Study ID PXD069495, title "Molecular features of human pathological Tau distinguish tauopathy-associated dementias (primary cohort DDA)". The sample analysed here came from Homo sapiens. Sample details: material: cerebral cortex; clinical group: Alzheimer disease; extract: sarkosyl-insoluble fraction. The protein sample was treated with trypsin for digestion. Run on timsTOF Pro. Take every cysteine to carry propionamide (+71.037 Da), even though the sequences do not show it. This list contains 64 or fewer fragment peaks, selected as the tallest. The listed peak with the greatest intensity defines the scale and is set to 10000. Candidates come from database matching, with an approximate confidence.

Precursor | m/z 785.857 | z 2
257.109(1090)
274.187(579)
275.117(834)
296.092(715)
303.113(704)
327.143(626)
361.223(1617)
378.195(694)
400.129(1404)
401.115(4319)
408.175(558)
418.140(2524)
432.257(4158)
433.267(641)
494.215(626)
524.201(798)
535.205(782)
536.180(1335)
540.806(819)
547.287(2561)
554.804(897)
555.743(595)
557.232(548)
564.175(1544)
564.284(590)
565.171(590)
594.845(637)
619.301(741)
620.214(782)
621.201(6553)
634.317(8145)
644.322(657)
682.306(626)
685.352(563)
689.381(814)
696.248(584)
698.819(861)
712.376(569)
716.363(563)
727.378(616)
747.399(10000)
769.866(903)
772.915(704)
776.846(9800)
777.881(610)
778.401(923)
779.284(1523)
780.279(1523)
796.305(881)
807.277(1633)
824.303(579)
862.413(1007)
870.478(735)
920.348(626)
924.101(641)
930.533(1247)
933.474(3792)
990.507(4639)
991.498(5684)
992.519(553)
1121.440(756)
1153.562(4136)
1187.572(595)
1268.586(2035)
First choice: QCDYGWLSDASVR 99%
Explained intensity: 68%
Cleavages seen: 10 of 12
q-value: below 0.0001
From protein: Versican core protein (VCAN, P13611)
Species: Homo sapiens
Fragment ions: y2+ (274.187), y3+ (361.223), y4+ (432.257), y5+ (547.287), y6+ (634.317), y7+ (747.399), y8+ (933.474), y9+ (990.507), y10+ (1153.562), y11+ (1268.586), b2+ (303.113), b3+ (418.140), b6+ (824.303), b3-H2O+ (400.129), b3-NH3+ (401.115), b4-NH3+ (564.175), b5-H2O+ (620.214), b5-NH3+ (621.201), b6-NH3+ (807.277), b7-NH3+ (920.348), b9-H2O+ (1121.440), a2+ (275.117), a6+ (796.305), p-H2O++ (776.846)